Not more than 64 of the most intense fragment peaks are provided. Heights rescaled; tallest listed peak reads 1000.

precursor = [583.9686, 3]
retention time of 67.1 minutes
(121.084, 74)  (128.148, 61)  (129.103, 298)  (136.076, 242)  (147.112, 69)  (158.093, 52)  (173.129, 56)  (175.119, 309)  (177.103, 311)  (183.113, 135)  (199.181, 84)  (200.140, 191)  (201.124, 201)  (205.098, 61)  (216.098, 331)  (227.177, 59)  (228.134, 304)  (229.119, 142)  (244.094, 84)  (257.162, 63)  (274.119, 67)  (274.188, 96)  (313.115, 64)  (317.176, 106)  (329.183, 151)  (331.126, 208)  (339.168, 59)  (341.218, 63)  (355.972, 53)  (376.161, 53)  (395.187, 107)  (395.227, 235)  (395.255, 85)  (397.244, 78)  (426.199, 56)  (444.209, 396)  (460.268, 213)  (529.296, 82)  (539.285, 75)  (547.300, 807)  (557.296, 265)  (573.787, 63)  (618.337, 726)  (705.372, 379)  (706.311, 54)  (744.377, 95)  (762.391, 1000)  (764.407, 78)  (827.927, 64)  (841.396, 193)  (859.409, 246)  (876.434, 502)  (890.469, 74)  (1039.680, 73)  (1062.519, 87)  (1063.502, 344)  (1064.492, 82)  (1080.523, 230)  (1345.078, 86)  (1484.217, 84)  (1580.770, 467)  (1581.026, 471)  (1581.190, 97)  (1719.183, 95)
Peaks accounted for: 175.12 = y1, 274.19 = y2, 460.27 = y3, 547.30 = y4, 618.34 = y5, 705.37 = y6, 762.39 = y7, 876.43 = y8, 1080.52 = y10, 229.12 = b2, 444.21 = b4, 557.30 = b5, 158.09 = y1-NH3, 257.16 = y2-NH3, 744.38 = y7-H2O, 859.41 = y8-NH3, 1062.52 = y10-H2O, 1063.50 = y10-NH3, 426.20 = b4-H2O, 539.29 = b5-H2O, 201.12 = a2, 529.30 = a5, 177.10 = int GF-CO, 199.18 = int LL-CO, 200.14 = int NL-CO, 205.10 = int GF, 216.10 = int TN, 227.18 = int LL, 228.13 = int NL, 274.12 = int SW, 313.12 = int DTN-H2O, 329.18 = int TNL, 331.13 = int DTN, 341.22 = int NLL, 376.16 = int GFNG
Peptide matches:
1. IDTNLLGFNGSASWVR (confidence 99%)
Elemental formula: C78H120N22O24
Error: -0.3 ppm
Explained intensity: 69%
Bond coverage: 12 of 15
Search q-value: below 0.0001
Source protein: ANK_REP_REGION domain-containing protein (A0A3Q0KJ74)
Taxon: Schistosoma mansoni
Precursor neutral mass: 1748.884 Da
Order taken from the database: I1-D2, T3-N4, G7-F8

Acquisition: Source species: Schistosoma mansoni. The sample: material: esophageal fragment; time: adult, 45 days after mouse infection. Peptides were produced with trypsin as the protease.